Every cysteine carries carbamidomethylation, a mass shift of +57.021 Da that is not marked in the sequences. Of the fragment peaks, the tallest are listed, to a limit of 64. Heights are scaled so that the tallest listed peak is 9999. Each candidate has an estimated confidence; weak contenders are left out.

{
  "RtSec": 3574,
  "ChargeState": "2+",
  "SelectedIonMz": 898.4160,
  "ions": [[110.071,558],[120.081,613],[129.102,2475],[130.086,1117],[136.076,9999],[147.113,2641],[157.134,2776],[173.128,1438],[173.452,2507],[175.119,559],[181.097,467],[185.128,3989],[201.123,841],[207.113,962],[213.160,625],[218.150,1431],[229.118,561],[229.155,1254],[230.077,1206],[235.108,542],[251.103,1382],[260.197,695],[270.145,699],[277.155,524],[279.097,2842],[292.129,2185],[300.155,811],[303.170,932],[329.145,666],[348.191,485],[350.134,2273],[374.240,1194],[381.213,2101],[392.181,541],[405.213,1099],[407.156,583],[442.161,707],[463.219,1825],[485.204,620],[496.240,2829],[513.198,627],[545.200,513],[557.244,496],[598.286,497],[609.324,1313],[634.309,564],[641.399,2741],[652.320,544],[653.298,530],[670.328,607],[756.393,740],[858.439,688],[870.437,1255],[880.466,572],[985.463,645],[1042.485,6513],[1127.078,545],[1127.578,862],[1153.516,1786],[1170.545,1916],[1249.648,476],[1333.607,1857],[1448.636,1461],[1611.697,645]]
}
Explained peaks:
147.113	y1 +K
218.150	y2 +A
381.213	y3 +Y
496.240	y4 +D
609.324	y5 +I
756.393	y6 +F
870.437	y7 +N
985.463	y8 +D
1042.485	y9 +G
1170.545	y10 +Q
1333.607	y11 +Y
1448.636	y12 +D
1611.697	y13 +Y
185.128	b2 +IA
348.191	b3 +Y
463.219	b4 +D
129.102	y1-18
130.086	y1-17
201.123	y2-17
1153.516	y10-17
157.134	a2
207.113	internal AY-28
229.118	internal ID
230.077	internal DN
235.108	internal AY
251.103	internal YD-28
279.097	internal YD
292.129	internal YQ
350.134	internal AYD
392.181	internal IDY
407.156	internal DYQ
442.161	internal YDY
513.198	internal AYDY
120.081	F immonium
136.076	Y immonium
Assignment: IAYDYQGDNFIDYAK
Assignment confidence: secure
Elemental formula: C83H114N18O27
Precursor mass error: +4.1 ppm
Bonds covered: 13 of 14
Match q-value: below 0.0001
From protein: Dihydroneopterin aldolase (SMUL_0315, A0AA86AKM4)
Position in protein: 33-47
Measured neutral mass: 1794.817 Da
Residues whose order the peaks leave open: I1-A2

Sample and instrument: Species in the dataset: Sulfurospirillum multivorans and Sulfurospirillum cavolei NBRC 109482. The sample: material: cells; extract: crude extract, short SDS gel cleanup. The proteins had been digested by trypsin. Which instrument and fragmentation? Orbitrap Fusion and HCD.